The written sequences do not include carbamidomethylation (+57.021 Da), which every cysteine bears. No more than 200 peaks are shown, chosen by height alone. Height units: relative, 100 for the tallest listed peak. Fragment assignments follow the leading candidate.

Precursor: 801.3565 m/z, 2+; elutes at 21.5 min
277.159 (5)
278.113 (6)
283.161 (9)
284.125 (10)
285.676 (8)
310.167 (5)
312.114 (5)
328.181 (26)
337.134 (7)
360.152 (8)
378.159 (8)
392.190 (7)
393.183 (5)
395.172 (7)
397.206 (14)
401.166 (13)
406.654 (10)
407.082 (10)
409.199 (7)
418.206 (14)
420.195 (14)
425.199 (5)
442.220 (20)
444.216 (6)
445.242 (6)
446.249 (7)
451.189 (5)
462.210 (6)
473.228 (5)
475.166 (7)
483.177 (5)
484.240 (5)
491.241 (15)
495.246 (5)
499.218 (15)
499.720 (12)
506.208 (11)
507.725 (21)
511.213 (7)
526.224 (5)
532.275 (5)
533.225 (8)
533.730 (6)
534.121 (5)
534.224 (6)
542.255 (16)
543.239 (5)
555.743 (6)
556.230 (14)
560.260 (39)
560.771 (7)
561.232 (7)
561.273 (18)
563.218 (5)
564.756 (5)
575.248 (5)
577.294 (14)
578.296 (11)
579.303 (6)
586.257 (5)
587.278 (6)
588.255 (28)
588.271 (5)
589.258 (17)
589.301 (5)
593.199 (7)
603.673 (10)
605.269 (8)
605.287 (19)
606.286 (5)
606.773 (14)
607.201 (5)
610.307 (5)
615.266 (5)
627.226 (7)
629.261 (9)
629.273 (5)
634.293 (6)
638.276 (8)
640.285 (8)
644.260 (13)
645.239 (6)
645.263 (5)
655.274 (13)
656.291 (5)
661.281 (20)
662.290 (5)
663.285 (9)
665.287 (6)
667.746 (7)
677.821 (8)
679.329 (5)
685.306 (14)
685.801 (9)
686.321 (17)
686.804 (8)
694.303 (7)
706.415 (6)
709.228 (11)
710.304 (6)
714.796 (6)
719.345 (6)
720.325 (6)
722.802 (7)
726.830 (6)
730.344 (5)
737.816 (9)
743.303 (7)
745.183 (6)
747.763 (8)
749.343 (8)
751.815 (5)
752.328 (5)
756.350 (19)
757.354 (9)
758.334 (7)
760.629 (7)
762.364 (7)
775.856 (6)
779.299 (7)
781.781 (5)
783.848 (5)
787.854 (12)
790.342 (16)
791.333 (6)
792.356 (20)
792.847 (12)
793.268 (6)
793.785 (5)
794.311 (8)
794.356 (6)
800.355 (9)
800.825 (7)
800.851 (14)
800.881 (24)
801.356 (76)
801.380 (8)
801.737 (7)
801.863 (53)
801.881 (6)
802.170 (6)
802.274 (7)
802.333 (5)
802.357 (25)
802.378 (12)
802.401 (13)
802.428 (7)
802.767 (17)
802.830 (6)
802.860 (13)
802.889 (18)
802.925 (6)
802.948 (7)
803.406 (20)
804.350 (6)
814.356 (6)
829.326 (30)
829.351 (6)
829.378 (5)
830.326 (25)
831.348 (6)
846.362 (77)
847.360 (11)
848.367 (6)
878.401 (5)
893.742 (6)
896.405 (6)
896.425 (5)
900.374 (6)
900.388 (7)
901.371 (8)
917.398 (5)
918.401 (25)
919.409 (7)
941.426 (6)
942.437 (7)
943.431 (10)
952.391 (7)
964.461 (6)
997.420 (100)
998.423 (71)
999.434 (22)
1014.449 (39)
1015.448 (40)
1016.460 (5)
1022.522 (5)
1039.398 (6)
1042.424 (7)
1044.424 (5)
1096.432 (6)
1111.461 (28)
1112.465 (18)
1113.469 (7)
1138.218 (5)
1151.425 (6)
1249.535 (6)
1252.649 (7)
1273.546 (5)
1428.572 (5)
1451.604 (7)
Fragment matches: 310.167 = b3-H2O | 328.181 = b3 | 401.166 = y3-NH3 | 418.206 = y3 | 473.228 = b4-H2O | 491.241 = b4 | 499.218 = y9-NH3++ | 499.720 = y9-NH3++ M+1 | 507.725 = y9++ | 533.225 = y4 | 534.224 = y4 M+1 | 556.230 = y10++ | 560.260 = a5 | 588.255 = b5 | 589.258 = b5 M+1 | 629.261 = y11-NH3++ | 644.260 = y5-NH3 | 645.263 = y5-NH3 M+1 | 661.281 = y5 | 662.290 = y5 M+1 | 685.306 = b6 | 694.303 = y12++ | 743.303 = y13-NH3++ | 751.815 = y13++ | 756.350 = b7 | 757.354 = b7 M+1 | 792.356 = p-H2O++ | 792.847 = p-NH3++ | 801.356 = p++ | 801.863 = p++ M+1 | 829.326 = y7-NH3 | 830.326 = y7-NH3 M+1 | 846.362 = y7 | 847.360 = y7 M+1 | 848.367 = y7 M+2 | 900.388 = y8-NH3 | 917.398 = y8 | 941.426 = b9 | 997.420 = y9-NH3 | 998.423 = y9-NH3 M+1 | 999.434 = y9-NH3 M+2 | 1014.449 = y9 | 1015.448 = y9 M+1 | 1111.461 = y10 | 1112.465 = y10 M+1 | 1113.469 = y10 M+2
Peptide: VDLYN[Ammonia-loss]PAGQQDQDR
Reliability: more likely than not

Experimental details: Experimental condition: organism: Macaca fascicularis; material: sperm. The proteins were cleaved with trypsin. Instrument for these spectra: timsTOF Pro.